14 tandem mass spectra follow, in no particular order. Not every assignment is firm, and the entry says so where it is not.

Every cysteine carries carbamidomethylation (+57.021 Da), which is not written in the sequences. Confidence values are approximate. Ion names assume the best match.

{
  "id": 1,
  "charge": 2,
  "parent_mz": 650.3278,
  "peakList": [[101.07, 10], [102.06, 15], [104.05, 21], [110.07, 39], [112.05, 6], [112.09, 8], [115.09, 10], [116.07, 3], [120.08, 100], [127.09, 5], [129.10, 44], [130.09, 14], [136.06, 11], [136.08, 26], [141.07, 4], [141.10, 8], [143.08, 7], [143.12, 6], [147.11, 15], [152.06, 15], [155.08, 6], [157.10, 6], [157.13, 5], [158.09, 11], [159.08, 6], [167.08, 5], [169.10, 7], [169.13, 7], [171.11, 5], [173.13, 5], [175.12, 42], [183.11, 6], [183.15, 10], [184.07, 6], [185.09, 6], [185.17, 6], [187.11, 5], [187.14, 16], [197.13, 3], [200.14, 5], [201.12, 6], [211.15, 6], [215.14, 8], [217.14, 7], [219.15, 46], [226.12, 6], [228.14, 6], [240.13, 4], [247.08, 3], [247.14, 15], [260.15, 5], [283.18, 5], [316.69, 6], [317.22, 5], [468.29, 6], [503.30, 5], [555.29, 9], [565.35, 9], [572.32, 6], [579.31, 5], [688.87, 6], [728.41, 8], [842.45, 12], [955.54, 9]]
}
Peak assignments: immonium F = 120.08, y1-H2O = 129.10, y1-NH3 = 130.09, y1 = 147.11, a2 = 219.15, b2 = 247.14, y3 = 317.22, y4 = 503.30, y5-H3PO4 = 572.32, y7-H3PO4 = 728.41, y8-H3PO4 = 842.45, y9-H3PO4 = 955.54
Possible sequences:
  FVLNGVS(+79.97)WGLK	99%
Precursor mass error: -1.1 ppm
Backbone bonds with an ion: 4 of 10

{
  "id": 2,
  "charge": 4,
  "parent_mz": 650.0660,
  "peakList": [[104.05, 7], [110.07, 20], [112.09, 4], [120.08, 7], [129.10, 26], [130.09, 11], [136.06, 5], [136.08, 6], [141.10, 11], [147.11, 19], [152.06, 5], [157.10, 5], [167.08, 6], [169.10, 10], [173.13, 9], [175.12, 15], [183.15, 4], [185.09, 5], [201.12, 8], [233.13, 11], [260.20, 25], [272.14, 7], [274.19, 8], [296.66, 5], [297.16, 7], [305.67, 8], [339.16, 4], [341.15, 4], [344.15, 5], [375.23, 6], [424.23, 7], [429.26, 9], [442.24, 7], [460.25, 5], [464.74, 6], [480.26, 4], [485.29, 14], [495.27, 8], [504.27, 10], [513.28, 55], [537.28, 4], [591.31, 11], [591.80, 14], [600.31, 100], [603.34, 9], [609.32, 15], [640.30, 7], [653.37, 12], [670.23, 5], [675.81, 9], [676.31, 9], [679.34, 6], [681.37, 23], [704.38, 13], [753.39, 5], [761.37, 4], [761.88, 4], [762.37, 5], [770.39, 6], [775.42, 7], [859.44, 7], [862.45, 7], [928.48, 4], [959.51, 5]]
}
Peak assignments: none made
Possible sequences: unknown

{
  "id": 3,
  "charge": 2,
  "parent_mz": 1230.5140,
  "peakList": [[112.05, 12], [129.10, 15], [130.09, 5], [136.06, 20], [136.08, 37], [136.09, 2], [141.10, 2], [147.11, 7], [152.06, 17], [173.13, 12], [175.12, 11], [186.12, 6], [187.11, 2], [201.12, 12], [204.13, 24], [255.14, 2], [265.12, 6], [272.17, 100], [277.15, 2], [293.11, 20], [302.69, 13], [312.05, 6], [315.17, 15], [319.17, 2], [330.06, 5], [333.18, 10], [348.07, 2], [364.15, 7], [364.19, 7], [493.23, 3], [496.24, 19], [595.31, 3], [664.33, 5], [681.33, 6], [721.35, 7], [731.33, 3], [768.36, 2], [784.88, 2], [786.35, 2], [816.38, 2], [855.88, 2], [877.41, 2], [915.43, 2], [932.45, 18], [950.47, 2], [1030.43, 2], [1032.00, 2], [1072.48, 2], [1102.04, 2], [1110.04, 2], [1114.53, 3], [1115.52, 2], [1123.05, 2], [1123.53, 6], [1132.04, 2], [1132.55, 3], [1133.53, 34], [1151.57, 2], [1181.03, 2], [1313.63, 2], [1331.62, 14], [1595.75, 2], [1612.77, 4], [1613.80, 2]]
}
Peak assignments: none made
Possible sequences: unknown

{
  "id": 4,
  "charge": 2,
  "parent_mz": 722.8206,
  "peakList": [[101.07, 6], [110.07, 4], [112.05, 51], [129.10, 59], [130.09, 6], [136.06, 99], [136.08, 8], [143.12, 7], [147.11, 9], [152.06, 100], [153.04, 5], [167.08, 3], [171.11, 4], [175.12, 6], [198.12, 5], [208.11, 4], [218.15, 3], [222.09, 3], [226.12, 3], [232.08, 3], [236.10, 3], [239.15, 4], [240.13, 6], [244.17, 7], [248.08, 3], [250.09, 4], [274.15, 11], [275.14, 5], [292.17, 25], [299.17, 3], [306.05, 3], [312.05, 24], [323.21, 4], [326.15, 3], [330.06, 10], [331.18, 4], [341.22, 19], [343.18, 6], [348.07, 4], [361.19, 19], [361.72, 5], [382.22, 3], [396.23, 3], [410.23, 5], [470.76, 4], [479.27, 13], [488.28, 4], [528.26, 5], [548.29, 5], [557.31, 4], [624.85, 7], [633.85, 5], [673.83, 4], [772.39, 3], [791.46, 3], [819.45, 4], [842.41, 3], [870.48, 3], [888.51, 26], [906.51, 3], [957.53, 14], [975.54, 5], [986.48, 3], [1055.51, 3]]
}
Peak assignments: immonium Q = 101.07, y1-H2O = 129.10, y1-NH3 = 130.09, immonium Y = 136.08, y1 = 147.11, y2 = 244.17, b2-H2O = 274.15, b2-NH3 = 275.14, b2 = 292.17, y3-H2O = 323.21, y3 = 341.22, b3-H3PO4 = 361.19, y6²⁺ = 361.72, internal PQR = 382.22, y7-H3PO4²⁺ = 396.23, internal PQRP = 479.27, y9-H3PO4²⁺ = 528.26, y7-H3PO4 = 791.46, y8-H3PO4 = 888.51, y8 = 986.48, y9-H3PO4 = 1055.51
Possible sequences:
  YKS(+79.97)PS(+79.97)PQRPPK	99%
Precursor mass error: -3.2 ppm
Backbone bonds with an ion: 6 of 10

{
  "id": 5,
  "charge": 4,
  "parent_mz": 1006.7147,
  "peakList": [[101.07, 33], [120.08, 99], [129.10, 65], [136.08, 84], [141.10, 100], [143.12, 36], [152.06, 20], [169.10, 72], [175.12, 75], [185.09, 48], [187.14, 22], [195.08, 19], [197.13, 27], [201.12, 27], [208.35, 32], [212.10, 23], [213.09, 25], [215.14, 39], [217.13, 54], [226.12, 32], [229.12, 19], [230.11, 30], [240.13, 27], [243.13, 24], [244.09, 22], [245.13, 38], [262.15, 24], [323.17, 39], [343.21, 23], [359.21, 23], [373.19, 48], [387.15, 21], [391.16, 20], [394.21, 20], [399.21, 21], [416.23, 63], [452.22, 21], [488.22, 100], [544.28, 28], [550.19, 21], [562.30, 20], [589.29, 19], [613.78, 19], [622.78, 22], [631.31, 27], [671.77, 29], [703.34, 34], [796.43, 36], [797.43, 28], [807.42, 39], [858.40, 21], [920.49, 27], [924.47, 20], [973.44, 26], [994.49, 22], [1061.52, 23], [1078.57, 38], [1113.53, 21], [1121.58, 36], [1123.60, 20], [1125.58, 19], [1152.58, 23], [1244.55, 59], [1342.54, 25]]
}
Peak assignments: none made
Possible sequences: none found

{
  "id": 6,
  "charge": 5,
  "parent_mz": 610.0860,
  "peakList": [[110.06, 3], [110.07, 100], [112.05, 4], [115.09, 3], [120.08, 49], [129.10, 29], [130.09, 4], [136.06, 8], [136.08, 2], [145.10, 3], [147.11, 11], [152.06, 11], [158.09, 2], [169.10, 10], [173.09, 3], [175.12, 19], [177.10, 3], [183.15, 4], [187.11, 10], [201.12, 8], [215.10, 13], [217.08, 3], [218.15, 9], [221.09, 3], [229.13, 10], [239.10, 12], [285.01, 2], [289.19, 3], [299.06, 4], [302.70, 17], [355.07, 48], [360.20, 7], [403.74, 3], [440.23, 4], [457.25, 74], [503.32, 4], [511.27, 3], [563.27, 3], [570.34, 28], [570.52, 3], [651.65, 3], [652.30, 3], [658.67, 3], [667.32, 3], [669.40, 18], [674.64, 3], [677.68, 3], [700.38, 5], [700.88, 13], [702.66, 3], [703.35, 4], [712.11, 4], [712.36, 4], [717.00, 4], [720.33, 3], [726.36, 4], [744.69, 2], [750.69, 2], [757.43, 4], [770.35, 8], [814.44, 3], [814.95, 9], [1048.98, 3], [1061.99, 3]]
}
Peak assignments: none made
Possible sequences: no peptide assigned

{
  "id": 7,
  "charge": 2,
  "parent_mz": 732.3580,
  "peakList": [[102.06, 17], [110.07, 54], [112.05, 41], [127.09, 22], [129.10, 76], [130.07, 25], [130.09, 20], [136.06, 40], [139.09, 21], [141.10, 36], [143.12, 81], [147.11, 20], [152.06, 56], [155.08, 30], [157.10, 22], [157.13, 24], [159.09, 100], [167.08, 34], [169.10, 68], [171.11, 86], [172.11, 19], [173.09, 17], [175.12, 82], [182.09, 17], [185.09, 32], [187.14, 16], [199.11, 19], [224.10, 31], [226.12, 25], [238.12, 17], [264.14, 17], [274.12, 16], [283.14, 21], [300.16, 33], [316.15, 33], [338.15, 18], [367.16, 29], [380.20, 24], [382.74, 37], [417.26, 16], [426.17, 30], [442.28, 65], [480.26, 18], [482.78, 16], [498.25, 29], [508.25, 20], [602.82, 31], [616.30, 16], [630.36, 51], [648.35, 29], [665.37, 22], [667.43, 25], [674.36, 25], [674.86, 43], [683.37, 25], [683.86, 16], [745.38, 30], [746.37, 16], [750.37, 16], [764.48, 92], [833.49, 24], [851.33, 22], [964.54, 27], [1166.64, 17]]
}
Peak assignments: a2 = 172.11, y1 = 175.12, b2-H2O = 182.09, b3-H2O = 283.14, y7²⁺ = 382.74, y8-H3PO4²⁺ = 417.26, y4 = 442.28, y9-H3PO4²⁺ = 482.78, y6 = 667.43, precursor-H3PO4²⁺ = 683.37, precursor-H3PO4²⁺+i = 683.86, y7 = 764.48, y9-H3PO4 = 964.54, y11-H3PO4 = 1166.64
Possible sequences:
  QATTMS(+79.97)PPKPAVR	99%
Precursor mass error: +0.7 ppm
Backbone bonds with an ion: 4 of 12

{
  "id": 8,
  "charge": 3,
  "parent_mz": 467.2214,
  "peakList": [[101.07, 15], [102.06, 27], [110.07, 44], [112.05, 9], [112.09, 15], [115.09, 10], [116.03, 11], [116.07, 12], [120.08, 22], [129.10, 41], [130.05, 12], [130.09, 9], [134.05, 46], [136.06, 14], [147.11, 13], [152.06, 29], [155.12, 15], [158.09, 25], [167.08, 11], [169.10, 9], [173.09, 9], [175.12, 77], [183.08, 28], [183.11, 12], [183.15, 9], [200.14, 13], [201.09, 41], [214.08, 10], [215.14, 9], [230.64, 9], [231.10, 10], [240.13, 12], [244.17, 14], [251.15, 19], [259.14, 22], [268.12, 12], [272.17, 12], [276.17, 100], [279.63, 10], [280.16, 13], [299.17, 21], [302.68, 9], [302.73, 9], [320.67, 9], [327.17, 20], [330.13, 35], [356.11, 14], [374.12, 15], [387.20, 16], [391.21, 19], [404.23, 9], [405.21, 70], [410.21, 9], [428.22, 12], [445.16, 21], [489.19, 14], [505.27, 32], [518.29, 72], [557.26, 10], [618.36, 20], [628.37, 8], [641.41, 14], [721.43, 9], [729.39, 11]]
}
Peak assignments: immonium E = 102.06, immonium R-NH3 = 112.09, y1-NH3 = 158.09, y1 = 175.12, b3-H3PO4 = 214.08, y2-NH3 = 259.14, y2 = 276.17, b4-H3PO4 = 327.17, y3-H2O = 387.20, y3 = 405.21, b5-H3PO4 = 428.22, y4 = 518.29, b6-H3PO4 = 557.26
Possible sequences:
  SGS(+79.97)ITENIIETR	45%
  S(+79.97)GSITENIIETR	30%
  SGSIT(+79.97)ENIIETR	20%
The fragments leave the site open.

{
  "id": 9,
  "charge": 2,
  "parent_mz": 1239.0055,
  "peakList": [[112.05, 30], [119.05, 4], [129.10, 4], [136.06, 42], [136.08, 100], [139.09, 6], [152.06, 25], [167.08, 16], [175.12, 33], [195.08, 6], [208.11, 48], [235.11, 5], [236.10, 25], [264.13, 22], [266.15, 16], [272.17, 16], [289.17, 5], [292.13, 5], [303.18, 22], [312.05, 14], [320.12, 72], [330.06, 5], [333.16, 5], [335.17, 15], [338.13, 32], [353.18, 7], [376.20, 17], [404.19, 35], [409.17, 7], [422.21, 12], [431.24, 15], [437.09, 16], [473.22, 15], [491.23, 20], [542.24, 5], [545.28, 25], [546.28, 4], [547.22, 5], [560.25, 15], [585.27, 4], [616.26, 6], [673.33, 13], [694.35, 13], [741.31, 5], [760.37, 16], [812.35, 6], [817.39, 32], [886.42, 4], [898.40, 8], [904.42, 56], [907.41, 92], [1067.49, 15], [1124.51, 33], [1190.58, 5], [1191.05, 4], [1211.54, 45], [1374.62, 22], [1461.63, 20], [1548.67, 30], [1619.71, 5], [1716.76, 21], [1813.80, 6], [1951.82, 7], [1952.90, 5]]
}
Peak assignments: none made
Possible sequences: none found

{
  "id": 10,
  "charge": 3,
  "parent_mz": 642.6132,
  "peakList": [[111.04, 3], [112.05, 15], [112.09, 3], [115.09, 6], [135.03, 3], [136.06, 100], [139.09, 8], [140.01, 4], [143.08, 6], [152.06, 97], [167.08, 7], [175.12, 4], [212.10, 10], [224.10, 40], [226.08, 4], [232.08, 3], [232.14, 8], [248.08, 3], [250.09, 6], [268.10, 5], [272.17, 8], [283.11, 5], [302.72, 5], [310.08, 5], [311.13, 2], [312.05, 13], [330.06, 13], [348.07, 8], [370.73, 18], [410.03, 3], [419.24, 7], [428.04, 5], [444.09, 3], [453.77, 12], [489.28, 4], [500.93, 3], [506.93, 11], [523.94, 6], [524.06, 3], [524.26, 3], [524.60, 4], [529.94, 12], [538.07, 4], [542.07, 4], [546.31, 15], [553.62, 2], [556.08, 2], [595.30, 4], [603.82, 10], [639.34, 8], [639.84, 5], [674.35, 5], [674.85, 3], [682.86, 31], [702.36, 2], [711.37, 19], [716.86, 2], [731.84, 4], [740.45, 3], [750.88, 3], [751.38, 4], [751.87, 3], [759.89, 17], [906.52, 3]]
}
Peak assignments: immonium R-NH3 = 112.09, a2 = 115.09, b2 = 143.08, y1 = 175.12, b3-H3PO4 = 212.10, y2 = 272.17, b3 = 310.08, y6²⁺ = 370.73, y8-H3PO4²⁺ = 453.77, y9-H3PO4²⁺ = 489.28, y10-H3PO4²⁺ = 546.31, y10²⁺ = 595.30, y11-H3PO4²⁺ = 603.82, y12-H3PO4²⁺ = 639.34, y12-H3PO4²⁺+i = 639.84, y13-H3PO4²⁺ = 682.86, y14-H3PO4²⁺ = 711.37, y13²⁺ = 731.84, y6 = 740.45, y15-H3PO4²⁺ = 759.89, y8-H3PO4 = 906.52
Possible sequences:
  AAS(+79.97)PGSADNAPS(+79.97)PSKRPR	98%
Precursor mass error: -0.8 ppm
Backbone bonds with an ion: 7 of 17

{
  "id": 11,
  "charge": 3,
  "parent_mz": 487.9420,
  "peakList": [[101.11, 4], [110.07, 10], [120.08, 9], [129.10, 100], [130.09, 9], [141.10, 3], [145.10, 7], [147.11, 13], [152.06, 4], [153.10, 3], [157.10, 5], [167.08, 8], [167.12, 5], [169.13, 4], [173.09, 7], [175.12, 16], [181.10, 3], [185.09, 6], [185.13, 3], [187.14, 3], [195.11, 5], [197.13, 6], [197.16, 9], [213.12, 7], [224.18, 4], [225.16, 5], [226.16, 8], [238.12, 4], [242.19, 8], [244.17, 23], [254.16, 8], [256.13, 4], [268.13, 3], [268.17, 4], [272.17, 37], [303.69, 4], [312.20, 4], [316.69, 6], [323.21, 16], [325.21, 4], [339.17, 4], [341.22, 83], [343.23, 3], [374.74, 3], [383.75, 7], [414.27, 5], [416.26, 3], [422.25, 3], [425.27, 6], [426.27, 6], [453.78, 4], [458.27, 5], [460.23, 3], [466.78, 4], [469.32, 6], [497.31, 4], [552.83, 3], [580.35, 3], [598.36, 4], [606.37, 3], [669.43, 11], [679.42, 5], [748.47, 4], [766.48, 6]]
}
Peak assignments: a1 = 101.11, y1-H2O = 129.10, y1-NH3 = 130.09, y1 = 147.11, b2-H2O = 224.18, b2-NH3 = 225.16, y2-H2O = 226.16, b2 = 242.19, y2 = 244.17, y3-H2O = 323.21, y3 = 341.22, b3 = 343.23, y7-H2O²⁺ = 374.74, y7²⁺ = 383.75, b4 = 414.27, y8-H3PO4²⁺ = 425.27, internal PSLK = 426.27, y4 = 469.32, b5-H2O = 497.31, b6-H3PO4 = 598.36, y6 = 669.43, y7-H2O = 748.47, y7 = 766.48
Possible sequences:
  KLTATT(+79.97)PSLKPPK	95%
Precursor mass error: +2.6 ppm
Backbone bonds with an ion: 9 of 12

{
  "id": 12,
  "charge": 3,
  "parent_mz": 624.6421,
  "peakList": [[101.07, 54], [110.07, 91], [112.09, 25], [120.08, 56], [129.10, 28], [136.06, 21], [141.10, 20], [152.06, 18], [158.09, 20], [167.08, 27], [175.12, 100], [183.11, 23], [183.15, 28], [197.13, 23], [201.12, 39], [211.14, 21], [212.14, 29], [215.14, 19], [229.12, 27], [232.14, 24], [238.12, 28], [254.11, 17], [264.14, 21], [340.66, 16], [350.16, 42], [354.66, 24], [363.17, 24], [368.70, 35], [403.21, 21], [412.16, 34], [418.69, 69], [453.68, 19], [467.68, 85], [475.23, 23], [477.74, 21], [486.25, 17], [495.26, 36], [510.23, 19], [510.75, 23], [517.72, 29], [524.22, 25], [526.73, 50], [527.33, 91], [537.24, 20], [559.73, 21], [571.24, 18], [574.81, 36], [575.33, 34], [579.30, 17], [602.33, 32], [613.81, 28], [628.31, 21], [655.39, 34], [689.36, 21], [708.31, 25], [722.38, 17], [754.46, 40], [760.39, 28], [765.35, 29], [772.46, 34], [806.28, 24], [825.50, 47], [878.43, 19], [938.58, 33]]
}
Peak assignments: immonium Q = 101.07, immonium H = 110.07, immonium R-NH3 = 112.09, y1-NH3 = 158.09, y1 = 175.12, b6-H3PO4²⁺ = 354.66, b7-H3PO4²⁺ = 418.69, b7²⁺ = 467.68, b8-H3PO4²⁺ = 475.23, b9-H3PO4²⁺ = 510.75, b8²⁺ = 524.22, y5 = 527.33, b9²⁺ = 559.73, b5-H3PO4 = 571.24, y6 = 655.39, b6-H3PO4 = 708.31, y7 = 754.46, b6 = 806.28, y8 = 825.50, y9 = 938.58
Possible sequences:
  RS(+79.97)SEEHQLAVQPIAAR	50%
  RSS(+79.97)EEHQLAVQPIAAR	45%
The fragments leave the site open.

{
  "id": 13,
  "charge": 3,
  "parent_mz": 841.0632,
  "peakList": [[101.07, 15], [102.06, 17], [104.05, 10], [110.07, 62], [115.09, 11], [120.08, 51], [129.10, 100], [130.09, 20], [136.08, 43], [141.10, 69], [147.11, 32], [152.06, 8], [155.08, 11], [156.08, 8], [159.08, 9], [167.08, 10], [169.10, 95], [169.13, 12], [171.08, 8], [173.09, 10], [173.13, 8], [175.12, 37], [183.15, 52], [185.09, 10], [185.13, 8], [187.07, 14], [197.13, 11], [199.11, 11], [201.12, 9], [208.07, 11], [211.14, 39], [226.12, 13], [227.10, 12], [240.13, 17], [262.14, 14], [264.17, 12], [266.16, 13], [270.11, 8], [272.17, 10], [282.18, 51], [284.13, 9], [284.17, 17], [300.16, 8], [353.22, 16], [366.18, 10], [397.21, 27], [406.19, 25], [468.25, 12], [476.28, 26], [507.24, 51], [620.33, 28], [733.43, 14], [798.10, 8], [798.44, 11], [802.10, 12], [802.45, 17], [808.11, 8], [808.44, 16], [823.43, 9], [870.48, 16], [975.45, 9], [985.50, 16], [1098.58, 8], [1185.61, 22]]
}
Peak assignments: immonium H = 110.07, y1-H2O = 129.10, y1-NH3 = 130.09, a2 = 141.10, y1 = 147.11, internal TA-H2O = 155.08, internal AS = 159.08, b2 = 169.10, internal TA = 173.09, internal LS-CO = 173.13, internal PL-CO = 183.15, internal LA = 185.13, internal AD = 187.07, internal LS = 201.12, internal PL = 211.14, y2 = 262.14, b3-H2O = 264.17, b3 = 282.18, internal LAD = 300.16, b4 = 353.22, internal LDH = 366.18, internal PLAD = 397.21, y4 = 406.19, b5 = 468.25, y5 = 507.24, y6 = 620.33, y8 = 870.48, y9 = 985.50, y10 = 1098.58, y11 = 1185.61
Possible sequences:
  APLADTASNGGS(+79.97)TLSLDHLITGSDK	30%
  APLADTAS(+79.97)NGGSTLSLDHLITGSDK	30%
  APLADTASNGGST(+79.97)LSLDHLITGSDK	25%
  APLADT(+79.97)ASNGGSTLSLDHLITGSDK	10%
The fragments leave the site open.

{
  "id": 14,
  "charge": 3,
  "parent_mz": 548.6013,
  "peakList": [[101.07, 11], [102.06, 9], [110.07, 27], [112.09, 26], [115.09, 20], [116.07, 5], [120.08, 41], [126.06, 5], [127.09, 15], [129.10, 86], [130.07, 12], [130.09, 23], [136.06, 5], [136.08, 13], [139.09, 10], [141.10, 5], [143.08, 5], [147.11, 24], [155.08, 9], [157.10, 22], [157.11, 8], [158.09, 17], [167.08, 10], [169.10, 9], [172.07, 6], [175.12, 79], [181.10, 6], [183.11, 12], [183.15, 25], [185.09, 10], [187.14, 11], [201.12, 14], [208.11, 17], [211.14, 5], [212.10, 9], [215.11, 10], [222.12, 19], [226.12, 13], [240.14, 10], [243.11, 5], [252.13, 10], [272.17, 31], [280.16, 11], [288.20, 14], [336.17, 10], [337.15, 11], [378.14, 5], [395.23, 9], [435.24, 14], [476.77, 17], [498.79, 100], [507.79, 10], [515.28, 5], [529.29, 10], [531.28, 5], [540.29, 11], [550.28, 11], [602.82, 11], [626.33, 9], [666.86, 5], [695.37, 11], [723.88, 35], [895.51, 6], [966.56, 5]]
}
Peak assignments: none made
Possible sequences: unknown

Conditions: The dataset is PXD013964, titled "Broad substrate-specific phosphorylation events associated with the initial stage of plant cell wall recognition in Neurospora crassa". Source species: Neurospora crassa. The measurements were made on Q Exactive.